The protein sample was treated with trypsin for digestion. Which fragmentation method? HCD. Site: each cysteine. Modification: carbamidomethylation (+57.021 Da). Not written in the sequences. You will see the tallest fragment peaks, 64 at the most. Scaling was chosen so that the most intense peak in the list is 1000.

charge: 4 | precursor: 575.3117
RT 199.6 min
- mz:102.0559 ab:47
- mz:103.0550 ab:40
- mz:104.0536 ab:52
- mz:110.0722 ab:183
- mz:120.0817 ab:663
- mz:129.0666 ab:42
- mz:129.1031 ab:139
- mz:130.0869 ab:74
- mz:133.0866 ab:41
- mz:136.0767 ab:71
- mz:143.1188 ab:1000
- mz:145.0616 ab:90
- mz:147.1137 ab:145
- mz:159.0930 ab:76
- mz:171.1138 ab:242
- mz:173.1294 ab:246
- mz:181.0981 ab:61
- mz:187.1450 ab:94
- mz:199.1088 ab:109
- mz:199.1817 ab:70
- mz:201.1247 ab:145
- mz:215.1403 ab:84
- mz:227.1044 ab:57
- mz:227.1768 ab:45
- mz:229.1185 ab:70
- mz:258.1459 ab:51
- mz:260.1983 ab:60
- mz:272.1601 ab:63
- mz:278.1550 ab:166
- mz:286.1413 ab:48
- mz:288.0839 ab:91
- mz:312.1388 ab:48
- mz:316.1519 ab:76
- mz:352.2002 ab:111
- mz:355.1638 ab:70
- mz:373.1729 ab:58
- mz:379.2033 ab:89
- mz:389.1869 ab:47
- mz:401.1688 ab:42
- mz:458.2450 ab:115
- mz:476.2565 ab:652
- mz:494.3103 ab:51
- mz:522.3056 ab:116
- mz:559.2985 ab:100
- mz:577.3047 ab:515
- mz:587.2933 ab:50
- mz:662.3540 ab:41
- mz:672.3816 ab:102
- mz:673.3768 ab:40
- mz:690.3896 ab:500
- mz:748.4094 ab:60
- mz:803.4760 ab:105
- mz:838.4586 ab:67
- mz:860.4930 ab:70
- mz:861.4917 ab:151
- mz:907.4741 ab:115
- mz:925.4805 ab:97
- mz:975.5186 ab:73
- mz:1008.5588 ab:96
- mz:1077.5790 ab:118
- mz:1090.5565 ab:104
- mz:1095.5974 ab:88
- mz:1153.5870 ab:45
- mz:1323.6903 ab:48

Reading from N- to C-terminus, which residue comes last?
The residue is lysine (K).

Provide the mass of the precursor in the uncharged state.
From (m/z − 1.00728) × 4 we get 2297.218 Da.

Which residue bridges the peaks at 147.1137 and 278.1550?
That is a gap of 131.0413, so it matches methionine (M) (residue mass 131.0405).

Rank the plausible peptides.
GITLHPELFSIDN(deam)GLLTPTMK (prob. 0.99)

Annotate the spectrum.
- E immonium, 102.0559
- M immonium, 104.0536
- H immonium, 110.0722
- F immonium, 120.0817
- y1-H2O, 129.1031
- y1-NH3, 130.0869
- a2, 143.1188
- y1, 147.1137
- b2, 171.1138
- internal SI-CO, 173.1294
- y3-H2O++, 181.0981
- internal IT-CO, 187.1450
- internal TP, 199.1088
- internal LL-CO, 199.1817
- internal SI, 201.1247
- internal IT, 215.1403
- internal PE, 227.1044
- internal LL, 227.1768
- internal ID, 229.1185
- b3, 272.1601
- y2, 278.1550
- internal N(deam)GL, 286.1413
- internal DN(deam)G, 288.0839
- internal SID, 316.1519
- internal TLH, 352.2002
- y3, 379.2033
- internal IDN(deam)G, 401.1688
- y4-H2O, 458.2450
- y4, 476.2565
- a5, 494.3103
- b5, 522.3056
- y5-H2O, 559.2985
- y5, 577.3047
- b12++, 662.3540
- y6-H2O, 672.3816
- y6, 690.3896
- b7, 748.4094
- y7, 803.4760
- y8, 860.4930
- b8, 861.4917
- y9, 975.5186
- b9, 1008.5588
- b10-H2O, 1077.5790
- y10, 1090.5565
- b10, 1095.5974
- b12, 1323.6903

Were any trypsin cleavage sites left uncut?
Count: 0.

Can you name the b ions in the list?
b2, b3, b5, b7, b8, b9, b10 and b12.